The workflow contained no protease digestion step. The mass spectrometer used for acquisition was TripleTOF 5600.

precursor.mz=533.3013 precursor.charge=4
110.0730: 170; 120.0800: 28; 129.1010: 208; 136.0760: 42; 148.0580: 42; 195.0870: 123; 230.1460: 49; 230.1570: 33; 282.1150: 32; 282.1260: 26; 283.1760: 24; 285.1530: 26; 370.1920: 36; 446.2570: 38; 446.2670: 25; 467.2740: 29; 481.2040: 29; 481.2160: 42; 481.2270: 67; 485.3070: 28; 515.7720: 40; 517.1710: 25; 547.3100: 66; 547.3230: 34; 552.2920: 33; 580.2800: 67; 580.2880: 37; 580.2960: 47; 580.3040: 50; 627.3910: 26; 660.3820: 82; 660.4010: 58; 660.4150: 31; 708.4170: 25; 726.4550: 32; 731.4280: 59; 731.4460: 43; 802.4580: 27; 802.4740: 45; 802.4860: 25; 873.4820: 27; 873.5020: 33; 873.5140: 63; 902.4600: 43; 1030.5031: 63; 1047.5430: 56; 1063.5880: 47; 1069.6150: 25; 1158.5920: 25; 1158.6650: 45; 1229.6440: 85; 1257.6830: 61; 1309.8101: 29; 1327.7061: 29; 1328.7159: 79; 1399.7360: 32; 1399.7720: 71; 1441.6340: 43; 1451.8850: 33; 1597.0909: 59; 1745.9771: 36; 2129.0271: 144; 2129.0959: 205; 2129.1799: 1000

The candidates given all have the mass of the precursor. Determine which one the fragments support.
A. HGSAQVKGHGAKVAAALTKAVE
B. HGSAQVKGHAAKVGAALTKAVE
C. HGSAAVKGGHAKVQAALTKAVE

A. Ion types: b and y; matched: 18 for A, 13 for B and 11 for C.

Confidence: 99%
Marked peaks: H immonium at 110.0730, y1 at 148.0580, b2 at 195.0870, b3 at 282.1150, y4 at 446.2570, b5 at 481.2160, b11 2+ at 515.7720, y5 at 547.3100, a6 at 552.2920, b6 at 580.2800, y6 at 660.4010, y7 at 731.4280, y8 at 802.4740, y9 at 873.5020, b9 at 902.4600, b11 at 1030.5031, b12 at 1158.5920, b13 at 1257.6830, b14 at 1328.7159, b15 at 1399.7720